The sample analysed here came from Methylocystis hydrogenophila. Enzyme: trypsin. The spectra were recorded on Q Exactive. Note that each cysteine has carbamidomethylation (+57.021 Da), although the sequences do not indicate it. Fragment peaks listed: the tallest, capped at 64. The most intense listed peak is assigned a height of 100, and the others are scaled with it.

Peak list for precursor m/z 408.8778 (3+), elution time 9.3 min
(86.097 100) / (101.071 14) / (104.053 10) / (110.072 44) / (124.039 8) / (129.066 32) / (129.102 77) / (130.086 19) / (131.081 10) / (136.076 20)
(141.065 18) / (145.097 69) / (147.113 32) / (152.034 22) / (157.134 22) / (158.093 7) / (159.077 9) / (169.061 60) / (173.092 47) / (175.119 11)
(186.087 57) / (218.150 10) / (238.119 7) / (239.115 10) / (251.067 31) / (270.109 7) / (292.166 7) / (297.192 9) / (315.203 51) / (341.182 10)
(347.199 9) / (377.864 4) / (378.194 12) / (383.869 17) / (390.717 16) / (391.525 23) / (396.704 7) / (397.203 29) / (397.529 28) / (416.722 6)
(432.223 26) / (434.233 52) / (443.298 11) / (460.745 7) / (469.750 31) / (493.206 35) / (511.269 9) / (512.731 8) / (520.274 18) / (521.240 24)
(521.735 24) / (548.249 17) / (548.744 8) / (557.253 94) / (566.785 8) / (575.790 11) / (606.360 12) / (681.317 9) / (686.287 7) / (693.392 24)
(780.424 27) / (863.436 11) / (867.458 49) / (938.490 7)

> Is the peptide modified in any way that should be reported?
No, none.

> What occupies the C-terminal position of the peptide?
Lysine, K.

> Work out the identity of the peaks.
y1 147.11, y2 218.15, y3 315.20, y4 443.30, y5 606.36, y6 693.39, y6^2 347.20, y7 780.42, y7^2 390.72, y8 867.46, y8^2 434.23, y9 938.49, y9^2 469.75, y10^2 520.27, b2 186.09, y1-H2O 129.10, y1-NH3 130.09, y3-H2O 297.19, y9-H2O^2 460.75, y10-H2O^2 511.27, y11-NH3^2 575.79, b2-NH3 169.06, b3-NH3 270.11, a2 158.09, immonium Q 101.07, immonium Y 136.08

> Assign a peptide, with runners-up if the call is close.
GQTASSSYKPAK [confident]

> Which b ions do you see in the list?
b2.

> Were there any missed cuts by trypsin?
None.

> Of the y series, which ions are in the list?
y1, y2, y3, y4, y5, y6, y7, y8, y9 and y10.